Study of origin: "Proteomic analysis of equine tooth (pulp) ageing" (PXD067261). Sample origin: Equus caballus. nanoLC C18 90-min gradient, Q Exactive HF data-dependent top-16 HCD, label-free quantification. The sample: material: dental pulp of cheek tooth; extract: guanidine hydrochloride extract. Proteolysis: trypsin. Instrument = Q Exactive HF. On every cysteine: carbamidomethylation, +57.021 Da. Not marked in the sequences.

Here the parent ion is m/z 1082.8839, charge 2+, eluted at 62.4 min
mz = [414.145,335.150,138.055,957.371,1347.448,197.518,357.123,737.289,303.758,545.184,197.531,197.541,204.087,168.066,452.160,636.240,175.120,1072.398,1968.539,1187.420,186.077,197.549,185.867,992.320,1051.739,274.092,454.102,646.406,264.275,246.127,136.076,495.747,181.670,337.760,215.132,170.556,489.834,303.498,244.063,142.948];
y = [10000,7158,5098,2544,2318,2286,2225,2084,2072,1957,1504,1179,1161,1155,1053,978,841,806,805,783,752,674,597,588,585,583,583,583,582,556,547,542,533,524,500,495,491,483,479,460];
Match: CVN[Ammonia-loss]GMCICDDGYTGEDCR
Est. probability: 75%
Runners-up: something unlisted - 25%
Measured neutral mass: 2163.753 Da
Marked peaks: 136.076 Imm-Y | 175.120 y1 | 335.150 y2 | 357.123 b3 | 414.145 b4 | 545.184 b5 | 636.240 y5 | 737.289 y6 | 957.371 y8 | 1072.398 y9 | 1187.420 y10 | 1347.448 y11